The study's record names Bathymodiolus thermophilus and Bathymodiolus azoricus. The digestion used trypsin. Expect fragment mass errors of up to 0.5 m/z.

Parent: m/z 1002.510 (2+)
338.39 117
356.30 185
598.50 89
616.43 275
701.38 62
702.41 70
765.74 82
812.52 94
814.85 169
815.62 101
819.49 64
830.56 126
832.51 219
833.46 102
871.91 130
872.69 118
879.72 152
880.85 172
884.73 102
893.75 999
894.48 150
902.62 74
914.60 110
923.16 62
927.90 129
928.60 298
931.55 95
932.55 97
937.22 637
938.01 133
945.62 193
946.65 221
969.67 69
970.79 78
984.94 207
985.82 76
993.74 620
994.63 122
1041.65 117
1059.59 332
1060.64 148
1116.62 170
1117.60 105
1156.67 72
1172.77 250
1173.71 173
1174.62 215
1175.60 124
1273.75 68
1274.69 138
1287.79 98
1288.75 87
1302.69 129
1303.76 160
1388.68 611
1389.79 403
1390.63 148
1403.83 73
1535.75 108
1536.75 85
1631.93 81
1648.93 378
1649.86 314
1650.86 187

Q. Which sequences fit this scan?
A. MLTENQIDKVTDFIHSL - very high, 99%

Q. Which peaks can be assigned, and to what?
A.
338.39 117 n/a
356.30 185 y3
598.50 89 y5-H2O
616.43 275 y5
701.38 62 n/a
702.41 70 n/a
765.74 82 y13^2
812.52 94 b7-H2O
814.85 169 n/a
815.62 101 n/a
819.49 64 n/a
830.56 126 b7
832.51 219 y7
833.46 102 y7 13C
871.91 130 n/a
872.69 118 n/a
879.72 152 n/a
880.85 172 y15^2
884.73 102 n/a
893.75 999 b15^2
894.48 150 n/a
902.62 74 n/a
914.60 110 n/a
923.16 62 n/a
927.90 129 n/a
928.60 298 n/a
931.55 95 y8
932.55 97 n/a
937.22 637 y16^2 or b16^2
938.01 133 n/a
945.62 193 b8
946.65 221 n/a
969.67 69 n/a
970.79 78 n/a
984.94 207 n/a
985.82 76 n/a
993.74 620 precursor-H2O^2
994.63 122 n/a
1041.65 117 y9-H2O
1059.59 332 y9
1060.64 148 y9 13C
1116.62 170 n/a
1117.60 105 n/a
1156.67 72 y10-H2O
1172.77 250 b10
1173.71 173 b10 13C
1174.62 215 y10
1175.60 124 y10 13C
1273.75 68 b11
1274.69 138 n/a
1287.79 98 y11
1288.75 87 y11 13C
1302.69 129 n/a
1303.76 160 n/a
1388.68 611 b12
1389.79 403 b12 13C
1390.63 148 n/a
1403.83 73 n/a
1535.75 108 b13
1536.75 85 b13 13C
1631.93 81 b14-NH3
1648.93 378 b14
1649.86 314 b14 13C
1650.86 187 n/a